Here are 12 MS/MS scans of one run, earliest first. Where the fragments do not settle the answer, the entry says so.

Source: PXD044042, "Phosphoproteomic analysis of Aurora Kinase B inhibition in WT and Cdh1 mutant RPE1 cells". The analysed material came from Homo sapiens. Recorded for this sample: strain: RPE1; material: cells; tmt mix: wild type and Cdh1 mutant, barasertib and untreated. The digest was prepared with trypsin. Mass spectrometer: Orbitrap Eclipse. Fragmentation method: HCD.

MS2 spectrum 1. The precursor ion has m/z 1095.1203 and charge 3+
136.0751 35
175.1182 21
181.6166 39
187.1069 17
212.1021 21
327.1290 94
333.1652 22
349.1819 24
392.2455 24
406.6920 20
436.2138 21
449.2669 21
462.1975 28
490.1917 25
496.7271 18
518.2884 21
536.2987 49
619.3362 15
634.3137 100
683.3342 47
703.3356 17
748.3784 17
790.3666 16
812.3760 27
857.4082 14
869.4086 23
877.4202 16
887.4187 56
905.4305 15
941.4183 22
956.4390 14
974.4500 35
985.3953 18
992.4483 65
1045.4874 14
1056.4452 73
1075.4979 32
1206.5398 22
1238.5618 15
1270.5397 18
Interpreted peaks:
y1 +R: 175.12
y3 +SS: 349.18
y4 +S: 436.21
y6 +PT: 634.31
y9 +PSS(+79.97): 985.40
b1 +(+304.21)-S: 392.25
b2 +G: 449.27
b3 +S: 536.30
b4 +M(+15.99): 683.33
b5 +E: 812.38
b6 +E: 941.42
b7 +D: 1056.45
b9 +VD: 1270.54
y7-H3PO4: 703.34
y8-H3PO4: 790.37
y9-H3PO4: 887.42
y10-H3PO4: 974.45
y11-H3PO4: 1075.50
y12-H3PO4: 1238.56
b3-H2O: 518.29
b4-CH4SO: 619.34
b5-CH4SO: 748.38
b6-CH4SO: 877.42
b7-CH4SO: 992.45
b9-CH4SO: 1206.54
internal PGG: 212.10
internal PGGD: 327.13
internal PGGDY: 490.19
Imm-Y: 136.08
Candidate sequences:
1. (+304.21)-SGSM(+15.99)EEDVDTSPGGDYYTSPSS(+79.97)PTSSSR - 98%
Formula: C124[13C]7H201N32[15N]2O60PS
Observed mass: 3282.339 Da

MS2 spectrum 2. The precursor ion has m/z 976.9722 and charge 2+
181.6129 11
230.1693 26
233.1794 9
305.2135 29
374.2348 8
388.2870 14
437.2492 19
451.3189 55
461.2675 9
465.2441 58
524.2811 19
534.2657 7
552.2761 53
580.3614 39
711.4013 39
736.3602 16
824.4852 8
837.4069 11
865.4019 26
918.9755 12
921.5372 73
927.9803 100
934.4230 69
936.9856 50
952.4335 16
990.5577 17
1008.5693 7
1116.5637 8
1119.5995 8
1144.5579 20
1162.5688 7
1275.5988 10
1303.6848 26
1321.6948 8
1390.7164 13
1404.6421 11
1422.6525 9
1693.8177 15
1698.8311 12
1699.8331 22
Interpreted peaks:
y1 +K(+304.21): 451.32
y2 +E: 580.36
y3 +M: 711.40
y4 +L: 824.49
y5 +P: 921.54
y5++: 461.27
b1 +(+304.21)-C(+57.02): 465.24
b2 +S: 552.28
b4 +PS: 736.36
b5 +E: 865.40
y6-H3PO4: 990.56
y7-H3PO4: 1119.60
y9-H3PO4: 1303.68
y10-H3PO4: 1390.72
b2-H2O: 534.27
b6-H3PO4: 934.42
b8-H3PO4: 1144.56
b9-H3PO4: 1275.60
b10-H3PO4: 1404.64
a1: 437.25
a2: 524.28
a5: 837.41
precursor-H3PO4++: 927.98
cleaved tag: 305.21
Candidate sequences:
1. (+304.21)-C(+57.02)SPSES(+79.97)PLMEK(+304.21) - 99%
Formula: C67[13C]14H136N15[15N]4O29PS2
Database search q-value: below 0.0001
Observed mass: 1951.930 Da

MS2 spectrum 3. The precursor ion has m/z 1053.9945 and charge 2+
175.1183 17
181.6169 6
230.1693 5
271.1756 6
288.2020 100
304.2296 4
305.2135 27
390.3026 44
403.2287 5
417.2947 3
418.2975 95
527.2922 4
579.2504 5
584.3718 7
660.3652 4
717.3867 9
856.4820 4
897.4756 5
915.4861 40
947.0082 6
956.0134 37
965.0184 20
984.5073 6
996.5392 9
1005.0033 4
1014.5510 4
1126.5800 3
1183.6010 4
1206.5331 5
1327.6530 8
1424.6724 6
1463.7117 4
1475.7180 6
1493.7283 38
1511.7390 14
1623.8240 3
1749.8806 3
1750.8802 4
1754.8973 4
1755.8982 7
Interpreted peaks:
y1 +R: 175.12
y2 +I: 288.20
y3 +D: 403.23
y6 +SAV: 660.37
y7 +G: 717.39
y9 +PT: 915.49
b1 +(+304.21)-L: 418.30
y2-NH3: 271.18
y9-H2O: 897.48
y10-H3PO4: 984.51
y12-H3PO4: 1126.58
y13-H3PO4: 1183.60
y15-H3PO4: 1327.65
b3-H3PO4: 584.37
b7-H3PO4: 856.48
a1: 390.30
precursor-H3PO4++: 1005.00
cleaved tag: 305.21
Candidate sequences:
1. (+304.21)-LPS(+79.97)GSGAAS(+79.97)PTGSAVDIR - 90%
Formula: C76[13C]7H142N22[15N]2O35P2
Observed mass: 2105.974 Da

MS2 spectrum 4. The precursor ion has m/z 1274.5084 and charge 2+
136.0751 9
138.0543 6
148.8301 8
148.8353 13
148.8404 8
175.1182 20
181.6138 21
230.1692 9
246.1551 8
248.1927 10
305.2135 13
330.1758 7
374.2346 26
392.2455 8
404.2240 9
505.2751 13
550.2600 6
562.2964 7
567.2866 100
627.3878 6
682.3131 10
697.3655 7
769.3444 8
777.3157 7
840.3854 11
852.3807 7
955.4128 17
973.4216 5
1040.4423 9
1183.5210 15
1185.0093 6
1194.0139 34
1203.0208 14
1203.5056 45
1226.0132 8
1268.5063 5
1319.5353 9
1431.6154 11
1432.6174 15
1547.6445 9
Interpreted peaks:
y1 +R: 175.12
y2 +A: 246.16
y4 +GT: 404.22
y5 +Y: 567.29
y6 +D: 682.31
y7 +S: 769.34
y3-NH3: 330.18
y5-NH3: 550.26
y10-CH4SO: 1040.44
y11-CH4SO: 1203.51
y13-CH4SO: 1431.62
b2-H3PO4: 505.28
b3-H3PO4: 562.30
b5-H3PO4: 840.39
b6-H3PO4: 955.41
b8-H3PO4: 1183.52
Imm-Y: 136.08
cleaved tag: 305.21
y13-CH4SO M+1: 1432.62
Candidate sequences:
1. (+304.21)-S(+79.97)MGYDDLDYGM(+15.99)MSDYGTAR - 99%
Formula: C97[13C]7H156N23[15N]2O41PS3
Observed mass: 2547.002 Da

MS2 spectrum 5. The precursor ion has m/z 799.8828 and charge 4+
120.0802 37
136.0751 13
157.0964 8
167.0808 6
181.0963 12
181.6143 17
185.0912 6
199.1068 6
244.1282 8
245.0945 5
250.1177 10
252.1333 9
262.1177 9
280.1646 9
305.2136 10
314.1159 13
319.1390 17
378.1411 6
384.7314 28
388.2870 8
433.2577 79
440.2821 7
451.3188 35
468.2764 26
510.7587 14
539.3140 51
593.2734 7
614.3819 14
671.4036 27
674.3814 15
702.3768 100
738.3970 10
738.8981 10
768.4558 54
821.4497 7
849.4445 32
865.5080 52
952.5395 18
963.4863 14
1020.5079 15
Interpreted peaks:
y1 +K(+304.21): 451.32
y2 +Y: 614.38
y3 +G: 671.40
y4 +P: 768.46
y4++: 384.73
y5 +P: 865.51
y5++: 433.26
y6 +S: 952.54
b1 +(+304.21)-Y: 468.28
b2 +A: 539.31
b3 +Y: 702.38
b4 +F: 849.44
b5 +N: 963.49
b6 +G: 1020.51
y11-H3PO4++: 738.40
a1: 440.28
a3: 674.38
a4: 821.45
internal SP-CO: 157.10
internal SP-H2O: 167.08
internal PT-H2O: 181.10
internal SP: 185.09
internal PT: 199.11
internal PM(+15.99): 245.09
internal PPG: 252.13
internal FN: 262.12
internal FNG: 319.14
internal PLS(+79.97): 378.14
Imm-F: 120.08
Imm-Y: 136.08
cleaved tag: 305.21
y11-H3PO4++ M+1: 738.90
Candidate sequences:
1. (+304.21)-YAYFNGC(+57.02)SSPTAPLS(+79.97)PM(+15.99)SPPGYK(+304.21) - 75%
2. (+304.21)-YAYFNGC(+57.02)SS(+79.97)PTAPLSPM(+15.99)SPPGYK(+304.21) - 15%
Observed mass: 3195.502 Da

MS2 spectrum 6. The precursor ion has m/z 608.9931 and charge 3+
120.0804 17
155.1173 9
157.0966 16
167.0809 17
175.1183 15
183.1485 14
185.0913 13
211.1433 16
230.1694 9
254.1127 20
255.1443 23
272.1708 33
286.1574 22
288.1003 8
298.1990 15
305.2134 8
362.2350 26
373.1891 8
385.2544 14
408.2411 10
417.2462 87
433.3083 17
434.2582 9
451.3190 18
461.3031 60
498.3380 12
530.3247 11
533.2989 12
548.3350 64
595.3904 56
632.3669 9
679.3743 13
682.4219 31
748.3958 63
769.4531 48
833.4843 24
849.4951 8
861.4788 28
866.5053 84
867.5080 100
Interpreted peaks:
y1 +R: 175.12
y2 +P: 272.17
y3 +L: 385.25
y4 +L: 498.34
y5 +P: 595.39
y5++: 298.20
y6 +S: 682.42
y7 +S: 769.45
y8 +P: 866.51
b1 +(+304.21)-G: 362.24
b2 +V: 461.30
b3 +S: 548.34
b4 +M: 679.37
y2-NH3: 255.14
b3-H2O: 530.32
b5-H3PO4: 748.40
b6-H3PO4: 861.48
a2: 433.31
internal PS-CO: 157.10
internal PS-H2O: 167.08
internal LP-CO: 183.15
internal PS: 185.09
internal LP: 211.14
cleaved tag: 305.21
Candidate sequences:
1. (+304.21)-GVSMS(+79.97)LPSSPLLPR - 99%
Formula: C71[13C]7H135N18[15N]2O25PS
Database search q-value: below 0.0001
Observed mass: 1823.957 Da

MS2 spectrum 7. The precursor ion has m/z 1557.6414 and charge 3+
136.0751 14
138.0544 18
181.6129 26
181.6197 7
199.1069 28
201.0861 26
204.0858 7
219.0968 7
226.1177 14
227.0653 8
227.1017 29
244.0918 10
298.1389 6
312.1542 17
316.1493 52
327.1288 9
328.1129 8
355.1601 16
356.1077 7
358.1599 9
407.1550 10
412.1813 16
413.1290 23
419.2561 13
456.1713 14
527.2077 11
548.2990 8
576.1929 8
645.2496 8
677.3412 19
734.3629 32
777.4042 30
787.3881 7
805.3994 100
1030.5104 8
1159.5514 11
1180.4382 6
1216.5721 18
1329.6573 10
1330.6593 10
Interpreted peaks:
y2 +EA: 219.10
y3 +P: 316.15
b1 +(+304.21)-N: 419.26
b2 +E: 548.30
b3 +E: 677.34
b4 +G: 734.36
b5 +A: 805.40
b7 +PQ: 1030.51
b8 +E: 1159.55
b9 +G: 1216.57
b10 +I: 1329.66
y2-H2O: 201.09
y3-H2O: 298.14
b5-H2O: 787.39
a5: 777.40
internal EP-CO: 199.11
internal PQ: 226.12
internal EP: 227.10
internal NE: 244.09
internal PVD: 312.15
internal PDN: 327.13
internal DPD: 328.11
internal PQE: 355.16
internal LED: 358.16
internal YQD: 407.16
internal PQEG: 412.18
internal PDNE: 456.17
internal PDNEA: 527.21
Imm-Y: 136.08
b10 M+1: 1330.66
Candidate sequences:
1. (+304.21)-NEEGAPQEGILEDMPVDPDNEAYEMPS(+79.97)EEGYQDYEPEA - 60%
2. (+304.21)-NEEGAPQEGILEDMPVDPDNEAYEMPSEEGYQDY(+79.97)EPEA - 10%
3. (+304.21)-NEEGAPQEGILEDMPVDPDNEAY(+79.97)EMPSEEGYQDYEPEA - 10%
4. (+304.21)-NEEGAPQEGILEDMPVDPDNEAYEMPSEEGY(+79.97)QDYEPEA - 10%
Observed mass: 4669.902 Da

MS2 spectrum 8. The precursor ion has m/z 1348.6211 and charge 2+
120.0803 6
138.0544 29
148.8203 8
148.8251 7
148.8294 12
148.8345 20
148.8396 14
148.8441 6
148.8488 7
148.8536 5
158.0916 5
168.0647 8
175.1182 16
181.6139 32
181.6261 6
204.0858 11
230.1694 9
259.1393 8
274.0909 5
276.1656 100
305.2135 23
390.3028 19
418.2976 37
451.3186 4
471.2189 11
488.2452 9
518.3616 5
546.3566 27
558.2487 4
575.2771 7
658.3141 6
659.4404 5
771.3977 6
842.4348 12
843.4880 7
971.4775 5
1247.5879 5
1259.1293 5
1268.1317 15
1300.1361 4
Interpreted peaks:
y1 +R: 175.12
y2 +T: 276.17
y4 +PD: 488.25
y5 +S: 575.28
b1 +(+304.21)-L: 418.30
b2 +Q: 546.36
b3 +L: 659.44
y1-NH3: 158.09
y2-NH3: 259.14
y4-NH3: 471.22
y5-NH3: 558.25
y6-CH4SO: 658.31
y7-CH4SO: 771.40
y8-CH4SO: 842.43
y9-CH4SO: 971.48
y11-CH4SO: 1247.59
b5-H3PO4: 843.49
a1: 390.30
a2: 518.36
Imm-F: 120.08
cleaved tag: 305.21
Candidate sequences:
1. (+304.21)-LQLS(+79.97)DEESVFEEALM(+15.99)SPDTR - 70%
2. (+304.21)-LQLSDEES(+79.97)VFEEALM(+15.99)SPDTR - 15%
Observed mass: 2695.228 Da

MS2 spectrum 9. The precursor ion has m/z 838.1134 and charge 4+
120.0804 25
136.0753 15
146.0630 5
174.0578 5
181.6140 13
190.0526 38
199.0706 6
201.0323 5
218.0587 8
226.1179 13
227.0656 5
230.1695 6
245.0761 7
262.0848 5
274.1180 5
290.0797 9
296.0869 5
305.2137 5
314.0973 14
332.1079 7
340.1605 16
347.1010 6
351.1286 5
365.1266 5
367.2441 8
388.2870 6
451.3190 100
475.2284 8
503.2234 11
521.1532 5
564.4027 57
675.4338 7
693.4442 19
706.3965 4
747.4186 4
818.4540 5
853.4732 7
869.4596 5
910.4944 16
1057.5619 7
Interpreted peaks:
y1 +K(+304.21): 451.32
y2 +L: 564.40
y3 +E: 693.44
y4 +C(+57.02): 853.47
y5 +G: 910.49
y6 +F: 1057.56
b1 +(+42.01)-M(+15.99): 190.05
b4 +EDS: 521.15
y3-H2O: 675.43
internal GC(+57.02): 218.06
internal PQ: 226.12
internal ED-H2O: 227.07
internal ED: 245.08
internal C(+57.02)E-CO: 262.08
internal C(+57.02)E: 290.08
internal EDS-H2O: 314.10
internal EDS: 332.11
internal PQN: 340.16
internal GC(+57.02)E: 347.10
internal FGC(+57.02): 365.13
internal PLR: 367.24
internal PQNY: 503.22
internal PLRPQN: 706.40
Imm-F: 120.08
Imm-Y: 136.08
cleaved tag: 305.21
Candidate sequences:
1. (+42.01)-M(+15.99)EDSMDMDMS(+79.97)PLRPQNYLFGC(+57.02)ELK(+304.21) - 70%
2. (+42.01)-MEDSM(+15.99)DMDMS(+79.97)PLRPQNYLFGC(+57.02)ELK(+304.21) - 5%
3. (+42.01)-MEDSMDMDM(+15.99)S(+79.97)PLRPQNYLFGC(+57.02)ELK(+304.21) - 5%
4. (+42.01)-MEDSMDM(+15.99)DMS(+79.97)PLRPQNYLFGC(+57.02)ELK(+304.21) - 5%
5. none of these - 15%
Observed mass: 3348.424 Da

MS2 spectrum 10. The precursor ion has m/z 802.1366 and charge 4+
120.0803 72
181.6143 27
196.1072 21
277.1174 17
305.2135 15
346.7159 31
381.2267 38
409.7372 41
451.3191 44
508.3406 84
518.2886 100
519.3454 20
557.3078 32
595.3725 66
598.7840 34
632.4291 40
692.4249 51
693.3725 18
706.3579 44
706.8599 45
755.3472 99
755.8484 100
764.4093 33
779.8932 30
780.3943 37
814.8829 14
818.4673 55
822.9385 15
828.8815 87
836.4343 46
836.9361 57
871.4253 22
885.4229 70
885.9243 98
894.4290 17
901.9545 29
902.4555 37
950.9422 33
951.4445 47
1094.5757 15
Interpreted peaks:
y1 +K(+304.21): 451.32
y2 +G: 508.34
y3 +S: 595.37
y4 +P: 692.42
y4++: 346.72
b8++: 598.78
b11++ +PTD: 755.35
b12++ +F: 828.88
b13++ +L: 885.42
b14++ +M: 950.94
y5-H3PO4++: 381.23
y6-H3PO4: 818.47
y6-H3PO4++: 409.74
y8-H3PO4: 1094.58
b3-H3PO4: 518.29
b11-H3PO4++: 706.36
b12-H3PO4++: 779.89
b13-H3PO4++: 836.43
b14-H3PO4++: 901.95
internal FE: 277.12
Imm-F: 120.08
cleaved tag: 305.21
b11-H3PO4++ M+1: 706.86
b11++ M+1: 755.85
b12-H3PO4++ M+1: 780.39
b13-H3PO4++ M+1: 836.94
b13++ M+1: 885.92
b14-H3PO4++ M+1: 902.46
b14++ M+1: 951.44
Candidate sequences:
1. (+304.21)-SGS(+79.97)PRPTEPTDFLMLFEGS(+79.97)PSGK(+304.21) - 90%
2. (+304.21)-S(+79.97)GSPRPTEPTDFLMLFEGS(+79.97)PSGK(+304.21) - 5%
Formula: C123[13C]14H217N29[15N]4O48P2S
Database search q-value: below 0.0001
Observed mass: 3204.517 Da

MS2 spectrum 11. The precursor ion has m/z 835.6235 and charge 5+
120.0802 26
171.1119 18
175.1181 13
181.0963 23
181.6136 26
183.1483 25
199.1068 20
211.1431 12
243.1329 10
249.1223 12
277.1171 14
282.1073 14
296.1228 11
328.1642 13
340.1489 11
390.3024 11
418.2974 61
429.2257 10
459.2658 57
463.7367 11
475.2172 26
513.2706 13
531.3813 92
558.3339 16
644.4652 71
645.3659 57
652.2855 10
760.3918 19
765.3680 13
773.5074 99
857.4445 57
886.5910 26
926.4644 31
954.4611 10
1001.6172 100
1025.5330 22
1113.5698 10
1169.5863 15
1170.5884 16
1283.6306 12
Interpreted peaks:
y1 +R: 175.12
y5: 459.27
y6 +V: 558.33
y7 +S: 645.37
y8 +D: 760.39
y9 +P: 857.44
y9++: 429.23
b1 +(+304.21)-L: 418.30
b2 +I: 531.38
b3 +L: 644.47
b4 +E: 773.51
b5 +L: 886.59
b6 +D: 1001.62
y10-H3PO4: 926.46
y10-H3PO4++: 463.74
y11-H3PO4: 1025.53
y11-H3PO4++: 513.27
y13-H3PO4: 1169.59
y14-H3PO4: 1283.63
a1: 390.30
internal LG: 171.11
internal PT-H2O: 181.10
internal PI-CO: 183.15
internal PT: 199.11
internal PI: 211.14
internal LE: 243.13
internal TF: 249.12
internal FE: 277.12
internal PTFE: 475.22
internal PTHMNA: 652.29
Imm-F: 120.08
y13-H3PO4 M+1: 1170.59
Candidate sequences:
1. (+304.21)-LILELDPTFEPIPTHMNALGSQANGSVS(+79.97)PDSVGGGLR - 90%
Formula: C173[13C]7H291N46[15N]2O61PS
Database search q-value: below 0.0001
Observed mass: 4173.081 Da

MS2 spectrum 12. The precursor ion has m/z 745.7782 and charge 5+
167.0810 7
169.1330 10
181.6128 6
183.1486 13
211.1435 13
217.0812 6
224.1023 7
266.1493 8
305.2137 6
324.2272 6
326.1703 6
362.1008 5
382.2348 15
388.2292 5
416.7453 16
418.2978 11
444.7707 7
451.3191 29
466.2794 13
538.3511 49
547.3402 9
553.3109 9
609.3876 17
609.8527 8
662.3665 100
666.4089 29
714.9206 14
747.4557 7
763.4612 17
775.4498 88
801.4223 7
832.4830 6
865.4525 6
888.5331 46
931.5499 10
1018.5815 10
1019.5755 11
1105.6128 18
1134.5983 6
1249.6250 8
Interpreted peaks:
y1 +K(+304.21): 451.32
y2 +S: 538.35
y3 +A: 609.39
y4 +G: 666.41
y5 +P: 763.46
y5++: 382.23
b1 +(+304.21)-L: 418.30
b2 +E: 547.34
b3 +D: 662.37
b4 +I: 775.45
b5 +L: 888.53
b6 +M: 1019.58
b7 +D: 1134.60
b8 +D: 1249.63
y6-H3PO4: 832.48
y6-H3PO4++: 416.75
y7-H3PO4: 931.55
y7-H3PO4++: 466.28
y8-H3PO4: 1018.58
y9-H3PO4: 1105.61
y9-H3PO4++: 553.31
y10-H3PO4++: 609.85
y12-H3PO4++: 714.92
a4: 747.46
internal PL-CO: 183.15
internal PL: 211.14
internal DT: 217.08
internal PLL: 324.23
internal DPL: 326.17
internal MDD: 362.10
cleaved tag: 305.21
Candidate sequences:
1. (+304.21)-LEDILMDDTLS(+79.97)PVGVTDPLLSSVS(+79.97)PGASK(+304.21) - 70%
2. (+304.21)-LEDILMDDT(+79.97)LSPVGVTDPLLSSVS(+79.97)PGASK(+304.21) - 25%
3. (+304.21)-LEDILMDDTLSPVGVT(+79.97)DPLLSSVS(+79.97)PGASK(+304.21) - 5%
Observed mass: 3723.855 Da